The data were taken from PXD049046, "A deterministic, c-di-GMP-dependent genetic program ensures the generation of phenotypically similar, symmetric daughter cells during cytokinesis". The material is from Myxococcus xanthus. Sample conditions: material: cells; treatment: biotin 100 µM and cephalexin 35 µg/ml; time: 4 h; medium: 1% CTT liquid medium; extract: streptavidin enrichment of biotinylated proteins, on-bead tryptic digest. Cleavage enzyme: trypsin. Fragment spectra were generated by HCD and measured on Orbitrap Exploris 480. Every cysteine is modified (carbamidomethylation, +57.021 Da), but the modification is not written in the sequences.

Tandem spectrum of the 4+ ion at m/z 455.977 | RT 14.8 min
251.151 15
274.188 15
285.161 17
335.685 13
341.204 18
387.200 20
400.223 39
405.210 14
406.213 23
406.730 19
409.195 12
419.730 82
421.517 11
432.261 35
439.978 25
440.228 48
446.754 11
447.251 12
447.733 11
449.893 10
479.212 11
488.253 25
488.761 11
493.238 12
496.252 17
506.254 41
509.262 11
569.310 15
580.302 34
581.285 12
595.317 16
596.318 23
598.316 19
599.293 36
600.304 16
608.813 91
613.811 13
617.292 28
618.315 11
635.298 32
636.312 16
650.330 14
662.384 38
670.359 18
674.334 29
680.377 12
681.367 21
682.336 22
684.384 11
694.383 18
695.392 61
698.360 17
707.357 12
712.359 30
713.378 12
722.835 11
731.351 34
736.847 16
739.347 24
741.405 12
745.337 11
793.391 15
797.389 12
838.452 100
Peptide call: M[Oxidation]VINMGPSHPATHGTVR
Probability: 60%
Next best: MVINM[Oxidation]GPSHPATHGTVR (35%)
Taxon: Myxococcus xanthus
Precursor neutral mass: 1819.879 Da
Matched peaks (top candidate): 274.188 = y2, 285.161 = y5²⁺, 335.685 = y6²⁺, 387.200 = y11³⁺, 406.213 = y12³⁺, 419.730 = y8²⁺, 432.261 = y4, 439.978 = precursor-CH4SO⁴⁺, 440.228 = precursor-CH4SO⁴⁺ 13C, 449.893 = y13³⁺, 488.253 = y9²⁺, 569.310 = y5, 580.302 = y11²⁺, 600.304 = y12-NH3²⁺, 608.813 = y12²⁺, 670.359 = y6, 674.334 = y13²⁺, 722.835 = y14-NH3²⁺, 731.351 = y14²⁺, 741.405 = y7, 838.452 = y8